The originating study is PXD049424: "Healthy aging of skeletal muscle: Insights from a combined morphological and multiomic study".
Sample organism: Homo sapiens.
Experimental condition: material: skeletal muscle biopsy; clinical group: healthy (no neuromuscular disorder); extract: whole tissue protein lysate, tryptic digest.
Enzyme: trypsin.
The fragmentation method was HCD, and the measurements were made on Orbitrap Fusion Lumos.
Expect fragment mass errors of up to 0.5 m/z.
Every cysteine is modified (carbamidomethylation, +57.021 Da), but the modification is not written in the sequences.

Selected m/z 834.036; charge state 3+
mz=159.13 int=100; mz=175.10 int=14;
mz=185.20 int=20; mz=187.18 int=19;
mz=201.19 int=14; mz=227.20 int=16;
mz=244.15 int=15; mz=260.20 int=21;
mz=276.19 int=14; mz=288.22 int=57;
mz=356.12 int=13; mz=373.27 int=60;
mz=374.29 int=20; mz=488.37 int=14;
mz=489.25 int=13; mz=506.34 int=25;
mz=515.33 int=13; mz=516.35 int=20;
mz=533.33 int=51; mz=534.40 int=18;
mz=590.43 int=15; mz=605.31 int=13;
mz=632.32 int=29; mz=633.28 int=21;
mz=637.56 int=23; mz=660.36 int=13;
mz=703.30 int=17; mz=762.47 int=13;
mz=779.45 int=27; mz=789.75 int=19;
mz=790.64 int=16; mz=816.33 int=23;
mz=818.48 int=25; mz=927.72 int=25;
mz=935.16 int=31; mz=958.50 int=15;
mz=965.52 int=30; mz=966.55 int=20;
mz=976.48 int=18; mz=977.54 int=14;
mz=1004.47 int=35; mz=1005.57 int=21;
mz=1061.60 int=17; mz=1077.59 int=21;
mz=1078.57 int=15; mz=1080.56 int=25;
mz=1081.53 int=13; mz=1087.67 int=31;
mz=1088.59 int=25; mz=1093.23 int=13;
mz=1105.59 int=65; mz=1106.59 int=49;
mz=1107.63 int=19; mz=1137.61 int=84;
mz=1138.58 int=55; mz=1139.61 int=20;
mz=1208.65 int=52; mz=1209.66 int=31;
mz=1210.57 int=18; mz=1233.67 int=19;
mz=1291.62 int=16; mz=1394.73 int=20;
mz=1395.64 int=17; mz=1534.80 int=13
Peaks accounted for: 276.19 y(2) +EK, 373.27 y(3) +P, 187.18 y(3)++, 533.33 y(4) +C, 632.32 y(5) +V, 779.45 y(6) +F, 965.52 y(7) +W, 1080.56 y(8) +D, 1137.61 y(9) +G, 1208.65 y(10) +A, 1394.73 y(11) +W, 506.34 b(4), 818.48 b(8), 1004.47 b(9) +W, 1105.59 b(10) +T, 1291.62 b(11) +W, 1534.80 b(14) +AGD, 515.33 y(4)-H2O, 516.35 y(4)-NH3, 762.47 y(6)-NH3, 185.20 b(2)-H2O, 488.37 b(4)-H2O, 637.56 b(11)-H2O++, 175.10 a(2), 159.13 imm W, 374.29 y(3) iso1, 534.40 y(4) iso1, 966.55 y(7) iso1, 1005.57 b(9) iso1, 1081.53 y(8) iso1, 1106.59 b(10) iso1, 1138.58 y(9) iso1, 1209.66 y(10) iso1, 1395.64 y(11) iso1
ID: DSFRPSAGWTWAGDWFVCPEK selected as M+1
Match confidence: 75%
Not ruled out: nothing close
Precursor neutral mass: 2499.086 Da (M+1 peak)